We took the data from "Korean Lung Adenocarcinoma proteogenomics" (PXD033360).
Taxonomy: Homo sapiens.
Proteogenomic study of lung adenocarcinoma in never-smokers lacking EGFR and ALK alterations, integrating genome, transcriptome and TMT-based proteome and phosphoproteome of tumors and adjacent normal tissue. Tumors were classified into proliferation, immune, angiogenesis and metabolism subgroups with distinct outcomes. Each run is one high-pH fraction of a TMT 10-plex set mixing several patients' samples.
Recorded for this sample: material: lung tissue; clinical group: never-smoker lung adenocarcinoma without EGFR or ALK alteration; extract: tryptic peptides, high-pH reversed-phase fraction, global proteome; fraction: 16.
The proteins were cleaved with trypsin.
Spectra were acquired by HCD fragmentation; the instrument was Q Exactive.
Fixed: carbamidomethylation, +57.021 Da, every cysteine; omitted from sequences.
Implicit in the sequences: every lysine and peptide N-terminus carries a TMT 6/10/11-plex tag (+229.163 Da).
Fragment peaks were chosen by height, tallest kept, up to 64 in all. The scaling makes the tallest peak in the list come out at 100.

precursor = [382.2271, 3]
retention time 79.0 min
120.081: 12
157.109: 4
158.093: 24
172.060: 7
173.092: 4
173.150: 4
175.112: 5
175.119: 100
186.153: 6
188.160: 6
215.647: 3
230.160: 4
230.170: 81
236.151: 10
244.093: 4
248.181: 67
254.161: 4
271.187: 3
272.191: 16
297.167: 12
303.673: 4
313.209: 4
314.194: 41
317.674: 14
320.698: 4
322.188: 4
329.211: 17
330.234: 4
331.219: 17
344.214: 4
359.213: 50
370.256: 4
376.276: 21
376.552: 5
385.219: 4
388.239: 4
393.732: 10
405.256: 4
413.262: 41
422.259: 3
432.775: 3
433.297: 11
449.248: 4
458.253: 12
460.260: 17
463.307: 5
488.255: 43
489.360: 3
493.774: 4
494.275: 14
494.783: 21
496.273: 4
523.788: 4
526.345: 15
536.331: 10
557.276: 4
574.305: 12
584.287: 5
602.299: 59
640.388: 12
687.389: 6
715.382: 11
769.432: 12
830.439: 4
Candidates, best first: {"EENLVRR": 0.99}
Modifications: only the fixed ones
Molecular formula: C45[13C]4H86N15[15N]O15
Calculated monoisotopic mass: 1143.6563 Da
Bonds covered: 6 of 6
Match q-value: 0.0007
From protein: Mechanosensitive cation channel TMEM63A (TMEM63A, O94886)
Protein positions: 222-228
Residues the ladder does not order: none
Explained peaks:
120.081: 12 ?
157.109: 4 y1-H2O
158.093: 24 y1-NH3
172.060: 7 ?
173.092: 4 ?
173.150: 4 ?
175.112: 5 ?
175.119: 100 y1
186.153: 6 ?
188.160: 6 ?
215.647: 3 y3(2+)
230.160: 4 ?
230.170: 81 tag ion
236.151: 10 ?
244.093: 4 internal EN
248.181: 67 ?
254.161: 4 ?
271.187: 3 ?
272.191: 16 y4(2+)
297.167: 12 ?
303.673: 4 ?
313.209: 4 y2-H2O
314.194: 41 y2-NH3
317.674: 14 ?
320.698: 4 y5-NH3(2+)
322.188: 4 ?
329.211: 17 y5(2+)
330.234: 4 ?
331.219: 17 y2
344.214: 4 ?
359.213: 50 b1
370.256: 4 ?
376.276: 21 ?
376.552: 5 precursor-NH3(3+)
385.219: 4 y6-NH3(2+)
388.239: 4 ?
393.732: 10 y6(2+)
405.256: 4 ?
413.262: 41 y3-NH3
422.259: 3 ?
432.775: 3 ?
433.297: 11 ?
449.248: 4 ?
458.253: 12 ?
460.260: 17 a2
463.307: 5 ?
488.255: 43 b2
489.360: 3 ?
493.774: 4 ?
494.275: 14 ?
494.783: 21 ?
496.273: 4 ?
523.788: 4 ?
526.345: 15 y4-NH3
536.331: 10 ?
557.276: 4 ?
574.305: 12 a3
584.287: 5 b3-H2O
602.299: 59 b3
640.388: 12 y5-NH3
687.389: 6 a4
715.382: 11 b4
769.432: 12 y6-NH3
830.439: 4 ?